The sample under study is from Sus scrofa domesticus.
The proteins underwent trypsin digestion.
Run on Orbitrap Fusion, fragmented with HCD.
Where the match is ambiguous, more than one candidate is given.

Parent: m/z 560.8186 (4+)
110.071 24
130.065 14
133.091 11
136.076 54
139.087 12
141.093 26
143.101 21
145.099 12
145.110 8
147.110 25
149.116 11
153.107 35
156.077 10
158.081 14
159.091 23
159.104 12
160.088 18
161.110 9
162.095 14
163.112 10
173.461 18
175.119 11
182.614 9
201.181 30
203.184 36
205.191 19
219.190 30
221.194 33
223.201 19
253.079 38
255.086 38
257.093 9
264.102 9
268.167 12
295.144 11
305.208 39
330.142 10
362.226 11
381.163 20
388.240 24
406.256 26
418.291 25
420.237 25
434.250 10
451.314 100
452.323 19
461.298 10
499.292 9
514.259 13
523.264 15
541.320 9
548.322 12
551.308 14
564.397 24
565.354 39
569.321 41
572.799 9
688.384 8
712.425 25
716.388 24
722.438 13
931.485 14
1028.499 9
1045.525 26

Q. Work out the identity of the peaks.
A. 451.314 = y1+ +K[iTRAQ8plex], 565.354 = y2+ +N, 712.425 = y3+ +F, 406.256 = b1+ +[iTRAQ8plex]-T, 569.321 = b2+ +Y, 716.388 = b3+ +F, 931.485 = b5+ +TN, 1045.525 = b6+ +N, 548.322 = y2-NH3+, 551.308 = b2-H2O+, 1028.499 = b6-NH3+, 541.320 = a2+, 688.384 = a3+, 330.142 = int. TNN, 136.076 = imm. Y

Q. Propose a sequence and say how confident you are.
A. [iTRAQ8plex]-TYFTNNVATLVFNK[iTRAQ8plex]
Confidence in the match: 99%

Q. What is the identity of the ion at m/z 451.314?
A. m/z 451.314 is identified as y1+, representing the last residue (K), charge 1+.

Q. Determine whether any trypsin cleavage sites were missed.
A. Missed sites: 0.

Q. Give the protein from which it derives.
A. Titin (A0A480SN35), residues 1594 to 1607 (not unique: other genes encoding it, 4).

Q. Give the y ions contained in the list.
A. y1, y2 and y3.